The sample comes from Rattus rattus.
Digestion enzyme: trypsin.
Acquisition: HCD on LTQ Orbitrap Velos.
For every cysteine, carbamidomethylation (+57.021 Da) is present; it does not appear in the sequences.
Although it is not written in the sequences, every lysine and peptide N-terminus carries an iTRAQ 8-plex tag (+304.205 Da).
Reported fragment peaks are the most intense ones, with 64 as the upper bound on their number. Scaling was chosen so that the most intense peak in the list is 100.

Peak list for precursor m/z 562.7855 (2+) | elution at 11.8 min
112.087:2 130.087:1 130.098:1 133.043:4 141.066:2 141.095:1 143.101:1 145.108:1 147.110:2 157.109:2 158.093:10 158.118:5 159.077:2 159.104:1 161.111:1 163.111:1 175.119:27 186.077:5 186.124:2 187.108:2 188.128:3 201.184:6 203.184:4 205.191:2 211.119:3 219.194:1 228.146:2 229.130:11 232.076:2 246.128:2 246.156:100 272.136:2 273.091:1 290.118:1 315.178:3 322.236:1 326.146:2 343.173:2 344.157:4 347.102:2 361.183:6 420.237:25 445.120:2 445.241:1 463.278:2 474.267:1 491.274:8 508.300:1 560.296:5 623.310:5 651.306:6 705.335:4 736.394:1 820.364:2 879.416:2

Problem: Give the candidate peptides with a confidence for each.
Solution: DACLN[Deamidated]AR
Probability: 0.99

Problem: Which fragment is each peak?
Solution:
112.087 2 imm R-NH3
130.087 1 unknown
130.098 1 unknown
133.043 4 imm C(cam)
141.066 2 unknown
141.095 1 unknown
143.101 1 unknown
145.108 1 unknown
147.110 2 unknown
157.109 2 y1-H2O
158.093 10 y1-NH3
158.118 5 unknown
159.077 2 unknown
159.104 1 unknown
161.111 1 unknown
163.111 1 unknown
175.119 27 y1
186.077 5 unknown
186.124 2 unknown
187.108 2 unknown
188.128 3 unknown
201.184 6 unknown
203.184 4 unknown
205.191 2 unknown
211.119 3 unknown
219.194 1 unknown
228.146 2 y2-H2O
229.130 11 y2-NH3
232.076 2 internal AC
246.128 2 unknown
246.156 100 y2
272.136 2 unknown
273.091 1 unknown
290.118 1 unknown
315.178 3 unknown
322.236 1 unknown
326.146 2 unknown
343.173 2 y3-H2O
344.157 4 y3-NH3
347.102 2 unknown
361.183 6 y3
420.237 25 b1
445.120 2 unknown
445.241 1 unknown
463.278 2 a2
474.267 1 y4
491.274 8 b2
508.300 1 unknown
560.296 5 unknown
623.310 5 a3
651.306 6 b3
705.335 4 y6
736.394 1 unknown
820.364 2 unknown
879.416 2 b5

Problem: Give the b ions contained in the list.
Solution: b1, b2, b3 and b5.

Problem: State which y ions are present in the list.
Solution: y1, y2, y3, y4 and y6.